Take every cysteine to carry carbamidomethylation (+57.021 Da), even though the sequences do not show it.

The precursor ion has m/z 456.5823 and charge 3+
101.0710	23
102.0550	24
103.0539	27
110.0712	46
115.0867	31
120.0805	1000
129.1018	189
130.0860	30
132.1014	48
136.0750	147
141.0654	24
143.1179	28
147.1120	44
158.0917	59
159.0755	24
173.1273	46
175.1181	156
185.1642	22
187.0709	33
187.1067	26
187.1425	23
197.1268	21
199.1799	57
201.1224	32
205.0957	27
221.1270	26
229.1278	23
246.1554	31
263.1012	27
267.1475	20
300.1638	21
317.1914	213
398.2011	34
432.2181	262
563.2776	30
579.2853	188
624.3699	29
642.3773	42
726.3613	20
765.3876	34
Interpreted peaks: F immonium = 120.0805; y4 = 432.2181; y3 = 317.1914; y5 = 579.2853; y1 = 175.1181; y1-NH3 = 158.0917; a2 = 199.1799; b6 = 642.3773; internal-GE = 187.0709; y2 = 246.1554; b6-H2O = 624.3699; internal-FD = 263.1012; E immonium = 102.0550; internal-GE-CO = 159.0755; y2-NH3 = 229.1278; y3-NH3 = 300.1638
Sequence: LLKGETFFDAAR (prob. 0.99)
Molecular formula: C63H98N16O18; Calculated monoisotopic mass: 1366.7245 Da; Backbone bonds with an ion: 6 of 11; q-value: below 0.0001; From protein: Nudix hydrolase domain-containing protein (PHATRDRAFT_35623, B7FYT0); Location: 120-131; Protein's organism: Phaeodactylum tricornutum; Precursor neutral mass: 1366.725 Da; Order not fixed by the main ion series: L1-T6

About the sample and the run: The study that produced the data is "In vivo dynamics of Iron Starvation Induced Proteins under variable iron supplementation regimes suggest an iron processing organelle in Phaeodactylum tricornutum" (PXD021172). Derived from Phaeodactylum tricornutum. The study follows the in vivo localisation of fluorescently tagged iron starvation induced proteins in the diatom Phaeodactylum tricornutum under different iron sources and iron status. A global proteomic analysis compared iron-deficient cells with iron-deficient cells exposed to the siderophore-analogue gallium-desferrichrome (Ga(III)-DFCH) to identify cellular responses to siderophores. Sample conditions: material: cells. Proteins were digested with trypsin. The data come from Q Exactive Plus.